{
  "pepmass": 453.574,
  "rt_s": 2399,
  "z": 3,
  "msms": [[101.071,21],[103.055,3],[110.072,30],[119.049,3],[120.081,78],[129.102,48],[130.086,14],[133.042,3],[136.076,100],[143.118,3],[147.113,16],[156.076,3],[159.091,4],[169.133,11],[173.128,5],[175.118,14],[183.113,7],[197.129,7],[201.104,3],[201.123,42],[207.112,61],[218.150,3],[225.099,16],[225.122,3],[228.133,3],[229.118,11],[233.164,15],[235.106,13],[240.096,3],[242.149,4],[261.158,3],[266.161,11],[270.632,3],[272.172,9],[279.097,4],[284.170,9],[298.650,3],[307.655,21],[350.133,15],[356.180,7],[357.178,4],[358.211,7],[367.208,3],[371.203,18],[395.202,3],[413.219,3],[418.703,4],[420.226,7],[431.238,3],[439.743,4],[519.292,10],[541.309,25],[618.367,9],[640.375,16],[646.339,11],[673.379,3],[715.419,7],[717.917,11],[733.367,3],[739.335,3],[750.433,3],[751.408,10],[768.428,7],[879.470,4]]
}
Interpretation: AYDLQQVGISHK
ID confidence: 0.99
Modified residues: none
Explained intensity: 65%
Neutral mass: 1357.700 Da
Order not fixed by the main ion series: A1-Y2, L4-Q5, G8-I9
Peak assignments:
mz,ion
101.07,immonium Q
110.07,immonium H
129.10,y1-H2O
130.09,y1-NH3
136.08,immonium Y
147.11,y1
173.13,int IS-CO
183.11,int IS-H2O
201.12,int IS
207.11,a2
225.10,int SH
228.13,int QV
229.12,int DL
235.11,b2
242.15,int LQ
266.16,y2-H2O
279.10,int YD
284.17,y2
350.13,b3
357.18,int DLQ
371.20,y3
395.20,int GISH
439.74,y8-H2O^2
541.31,y5
640.38,y6
750.43,y7-H2O
751.41,y7-NH3
768.43,y7
879.47,y8-NH3

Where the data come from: In terms of species, the sample is from Dreissena polymorpha. Digest: trypsin. Tandem mass spectra were obtained on Q Exactive.